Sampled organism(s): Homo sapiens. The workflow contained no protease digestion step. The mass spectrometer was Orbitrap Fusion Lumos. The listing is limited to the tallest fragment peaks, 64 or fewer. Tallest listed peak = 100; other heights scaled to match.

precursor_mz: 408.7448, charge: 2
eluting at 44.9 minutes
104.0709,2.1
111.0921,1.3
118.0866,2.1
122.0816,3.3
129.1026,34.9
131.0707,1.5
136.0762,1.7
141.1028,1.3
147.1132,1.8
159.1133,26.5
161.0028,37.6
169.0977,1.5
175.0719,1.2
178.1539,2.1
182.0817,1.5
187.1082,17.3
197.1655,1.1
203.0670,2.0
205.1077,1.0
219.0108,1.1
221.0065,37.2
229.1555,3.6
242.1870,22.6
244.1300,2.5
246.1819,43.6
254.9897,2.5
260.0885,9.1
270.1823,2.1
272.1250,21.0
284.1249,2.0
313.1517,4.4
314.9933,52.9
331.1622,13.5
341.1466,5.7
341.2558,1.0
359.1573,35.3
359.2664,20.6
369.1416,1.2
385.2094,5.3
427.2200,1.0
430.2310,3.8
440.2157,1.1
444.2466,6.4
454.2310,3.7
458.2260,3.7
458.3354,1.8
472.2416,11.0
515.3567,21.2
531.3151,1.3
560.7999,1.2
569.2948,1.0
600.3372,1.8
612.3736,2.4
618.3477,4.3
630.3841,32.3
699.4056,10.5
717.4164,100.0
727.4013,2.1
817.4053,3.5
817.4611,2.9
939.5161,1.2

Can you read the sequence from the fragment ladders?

The 2+ precursor at m/z 408.7448 corresponds to a neutral mass of 815.475 Da.

y ladder, read from the C-terminal end, beginning with water plus a proton (19.018):
y1 118.0866: +99.0688 = V
y2 246.1819: +128.0953 = K
y3 359.2664: +113.0845 = L/I
y4 458.3354: +99.0690 = V
y5 515.3567: +57.0213 = G
y6 630.3841: +115.0274 = D
y7 717.4164: +87.0323 = S
From the final y ion to the full peptide (MH+): 99.07 = V

From a start of one proton (1.007), the b ions read from the N-terminal end:
b2 187.1082: +186.1009 = possibly S + V (order not shown)
b4 359.1573: +172.0491 = possibly D + G (order not shown)
b5 458.2260: +99.0687 = V
b7 699.4056: +241.1796 = possibly K + L/I (order not shown)
Last b ion to whole peptide (MH+, less water): 99.07 = V

It matches VSDGVIKV, which is 815.475 Da by calculation. The ladders do not distinguish L from I.

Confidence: 99%
Fragment matches: y1 = 118.0866, a2 = 159.1133, b2-H2O = 169.0977, internal-SD-CO = 175.0719, b2 = 187.1082, internal-SD = 203.0670, y2-NH3 = 229.1555, internal-IK = 242.1870, y2 = 246.1819, internal-SDG = 260.0885, internal-GVI = 270.1823, internal-DGV = 272.1250, b3-H2O = 284.1249, a4 = 331.1622, b4-H2O = 341.1466, y3-H2O = 341.2558, b4 = 359.1573, y3 = 359.2664, internal-DGVI = 385.2094, a5 = 430.2310, b5-H2O = 440.2157, b5 = 458.2260, y4 = 458.3354, y5 = 515.3567, y6-H2O = 612.3736, y6 = 630.3841, b7 = 699.4056, y7 = 717.4164